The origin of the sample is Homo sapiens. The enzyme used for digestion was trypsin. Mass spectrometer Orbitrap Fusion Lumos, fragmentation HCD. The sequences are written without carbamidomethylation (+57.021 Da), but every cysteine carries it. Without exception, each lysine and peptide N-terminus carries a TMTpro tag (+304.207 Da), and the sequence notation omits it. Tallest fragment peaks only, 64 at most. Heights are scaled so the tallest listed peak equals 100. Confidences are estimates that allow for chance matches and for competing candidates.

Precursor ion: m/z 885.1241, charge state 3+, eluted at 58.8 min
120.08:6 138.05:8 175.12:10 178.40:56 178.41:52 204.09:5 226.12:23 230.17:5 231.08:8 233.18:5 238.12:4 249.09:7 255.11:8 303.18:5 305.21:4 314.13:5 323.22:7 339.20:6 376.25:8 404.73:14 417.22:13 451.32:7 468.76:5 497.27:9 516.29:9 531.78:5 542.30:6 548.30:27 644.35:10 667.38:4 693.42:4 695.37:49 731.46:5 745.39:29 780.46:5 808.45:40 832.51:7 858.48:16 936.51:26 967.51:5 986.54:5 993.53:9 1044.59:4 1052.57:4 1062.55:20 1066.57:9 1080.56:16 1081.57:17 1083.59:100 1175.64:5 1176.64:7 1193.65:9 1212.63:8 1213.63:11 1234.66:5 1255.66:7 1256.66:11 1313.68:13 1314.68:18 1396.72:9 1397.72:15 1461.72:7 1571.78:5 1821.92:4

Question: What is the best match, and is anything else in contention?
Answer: AGDFLQGSIM[Oxidation]TEPQITQVNQR
Estimated confidence: 99%
Lower-ranked matches: n/a

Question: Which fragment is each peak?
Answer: imm F at 120.08 | y1+ at 175.12 | int PQ at 226.12 | int M[Oxidation]T-H2O at 231.08 | int M[Oxidation]T at 249.09 | y2+ at 303.18 | cleaved tag at 305.21 | int PQI at 339.20 | b1+ at 376.25 | y3+ at 417.22 | y4+ at 516.29 | y9++ at 542.30 | b3+ at 548.30 | y5+ at 644.35 | a4+ at 667.38 | b4+ at 695.37 | y6+ at 745.39 | a5+ at 780.46 | b5+ at 808.45 | y7+ at 858.48 | b6+ at 936.51 | y8+ at 986.54 | b7+ at 993.53 | a8+ at 1052.57 | b8-H2O+ at 1062.55 | y9-NH3+ at 1066.57 | b8+ at 1080.56 | b8+ M+1 at 1081.57 | y9+ at 1083.59 | b9-H2O+ at 1175.64 | b9-H2O+ M+1 at 1176.64 | b9+ at 1193.65 | y10+ at 1212.63 | y10+ M+1 at 1213.63 | y11+ at 1313.68 | y11+ M+1 at 1314.68 | y12-CH4SO+ at 1396.72 | y12-CH4SO+ M+1 at 1397.72

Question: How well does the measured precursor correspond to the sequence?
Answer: Error +0.1 ppm vs. calculated m/z 885.1240.

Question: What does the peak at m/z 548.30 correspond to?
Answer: mz=548.30; ion=b3+; description=the first 3 residues (AGD), charge 1+